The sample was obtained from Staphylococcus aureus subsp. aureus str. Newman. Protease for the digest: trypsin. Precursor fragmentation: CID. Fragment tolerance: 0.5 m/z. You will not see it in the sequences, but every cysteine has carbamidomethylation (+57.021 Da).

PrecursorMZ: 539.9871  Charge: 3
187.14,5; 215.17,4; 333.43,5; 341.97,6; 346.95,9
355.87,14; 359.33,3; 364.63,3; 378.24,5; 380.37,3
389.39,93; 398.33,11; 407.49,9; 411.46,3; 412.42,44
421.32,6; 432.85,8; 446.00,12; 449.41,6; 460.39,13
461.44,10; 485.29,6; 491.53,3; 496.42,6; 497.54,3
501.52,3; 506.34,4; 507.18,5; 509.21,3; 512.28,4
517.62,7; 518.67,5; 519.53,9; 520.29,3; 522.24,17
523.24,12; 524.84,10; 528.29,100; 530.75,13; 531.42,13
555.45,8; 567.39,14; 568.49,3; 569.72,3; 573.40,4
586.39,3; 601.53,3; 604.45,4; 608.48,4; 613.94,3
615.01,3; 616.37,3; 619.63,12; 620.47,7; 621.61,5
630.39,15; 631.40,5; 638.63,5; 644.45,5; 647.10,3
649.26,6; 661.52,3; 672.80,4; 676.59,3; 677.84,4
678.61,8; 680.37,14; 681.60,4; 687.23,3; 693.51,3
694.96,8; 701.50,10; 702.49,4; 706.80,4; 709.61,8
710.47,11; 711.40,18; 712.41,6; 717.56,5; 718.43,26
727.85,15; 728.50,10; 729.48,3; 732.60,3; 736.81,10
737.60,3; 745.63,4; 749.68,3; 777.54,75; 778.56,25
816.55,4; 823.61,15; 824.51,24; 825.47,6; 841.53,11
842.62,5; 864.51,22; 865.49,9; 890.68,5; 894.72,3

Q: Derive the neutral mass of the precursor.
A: Applying (m/z − 1.00728) × 3 yields 1616.939 Da.

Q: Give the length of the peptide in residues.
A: Residues: 14.

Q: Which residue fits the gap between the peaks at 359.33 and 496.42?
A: Subtraction gives 137.09, which matches the residue mass of histidine (H) (137.06).

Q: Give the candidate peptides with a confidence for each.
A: QTIHTFLPLAHIVK, confident, 99%

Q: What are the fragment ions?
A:
y7++: 389.39
y7: 777.54
b7-H2O++: 412.42
y7 iso1: 778.56
b6-NH3: 711.40
b11++: 630.39
y6: 680.37
y5: 567.39
y8++: 446.00
b6-H2O: 710.47
b7: 841.53
b13++ or y13-H2O++: 736.81
b6: 728.50
y9++: 519.53
y4: 496.42
b6-NH3 iso1: 712.41
b7 iso1: 842.62
y8: 890.68
y5 iso1: 568.49
b6 iso1: 729.48
y3: 359.33

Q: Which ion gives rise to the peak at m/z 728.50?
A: m/z: 728.50 | Ion: b6 | Description: the first 6 residues (QTIHTF), charge 1+

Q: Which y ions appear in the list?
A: y3, y4, y5, y6, y7, y8 and y9.